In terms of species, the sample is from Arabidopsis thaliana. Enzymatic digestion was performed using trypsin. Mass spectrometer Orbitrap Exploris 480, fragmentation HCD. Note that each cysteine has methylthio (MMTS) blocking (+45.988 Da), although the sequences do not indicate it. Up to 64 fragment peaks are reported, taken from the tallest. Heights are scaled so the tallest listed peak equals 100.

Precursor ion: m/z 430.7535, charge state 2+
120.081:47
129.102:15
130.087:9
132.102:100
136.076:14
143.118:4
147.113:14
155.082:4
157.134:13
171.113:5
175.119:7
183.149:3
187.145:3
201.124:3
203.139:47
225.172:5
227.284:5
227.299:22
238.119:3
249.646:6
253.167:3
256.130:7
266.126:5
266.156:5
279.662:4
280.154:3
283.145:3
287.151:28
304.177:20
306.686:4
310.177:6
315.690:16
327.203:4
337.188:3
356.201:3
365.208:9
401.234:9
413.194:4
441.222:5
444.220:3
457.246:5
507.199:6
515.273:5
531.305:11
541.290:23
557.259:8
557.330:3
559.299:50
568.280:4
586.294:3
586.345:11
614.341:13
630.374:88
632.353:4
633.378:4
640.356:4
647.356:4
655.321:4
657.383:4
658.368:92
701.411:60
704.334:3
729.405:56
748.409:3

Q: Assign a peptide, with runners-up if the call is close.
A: FRPGTVAL
Estimated probability: 0.95

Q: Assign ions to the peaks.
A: Imm-F (120.081) | y1 (132.102) | int. VA-28 (143.118) | int. PG (155.082) | int. VA (171.113) | int. TV (201.124) | y2 (203.139) | int. PGT-18 (238.119) | int. PGT (256.130) | b5^2+ (280.154) | b2-17 (287.151) | b2 (304.177) | b7-18^2+ (356.201) | b7^2+ (365.208) | b3 (401.234) | b4-17 (441.222) | a5 (531.305) | b5-18 (541.290) | y6 (557.330) | b5 (559.299) | a6 (630.374) | b6-18 (640.356) | b6 (658.368) | a7 (701.411) | b7 (729.405)